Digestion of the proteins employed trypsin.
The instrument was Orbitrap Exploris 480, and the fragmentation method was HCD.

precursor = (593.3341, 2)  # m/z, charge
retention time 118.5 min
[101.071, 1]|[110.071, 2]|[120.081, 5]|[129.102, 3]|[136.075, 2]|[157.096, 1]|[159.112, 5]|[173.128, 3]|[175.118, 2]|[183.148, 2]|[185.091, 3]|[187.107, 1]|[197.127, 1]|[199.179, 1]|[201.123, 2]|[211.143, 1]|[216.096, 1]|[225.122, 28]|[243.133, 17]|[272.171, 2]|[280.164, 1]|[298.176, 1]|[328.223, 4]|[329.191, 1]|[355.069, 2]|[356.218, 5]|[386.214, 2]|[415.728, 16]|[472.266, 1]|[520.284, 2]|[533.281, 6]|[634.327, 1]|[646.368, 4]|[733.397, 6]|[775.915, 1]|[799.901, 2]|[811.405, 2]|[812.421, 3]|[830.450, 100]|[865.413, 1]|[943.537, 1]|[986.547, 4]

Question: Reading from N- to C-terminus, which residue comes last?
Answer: Residue: arginine (R).

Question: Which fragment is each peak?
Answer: immonium F at 120.081, int. PS-CO at 157.096, int. SI-CO at 173.128, y1 at 175.118, int. IP-CO at 183.148, int. PS at 185.091, int. SI at 201.123, int. IP at 211.143, b2-H2O at 225.122, b2 at 243.133, y2 at 272.171, int. IPS-H2O at 280.164, int. IPS at 298.176, a3 at 328.223, y3 at 329.191, b3 at 356.218, y4 at 386.214, y8++ at 415.728, y9++ at 472.266, y5 at 533.281, y6 at 646.368, y7 at 733.397, y8 at 830.450, y9 at 943.537

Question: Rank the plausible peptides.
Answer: (ac)-SLIPSIFGGPR
Posterior probability: 99%

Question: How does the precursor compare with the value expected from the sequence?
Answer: The mass error is -1.4 ppm, as the calculated m/z is 593.3350.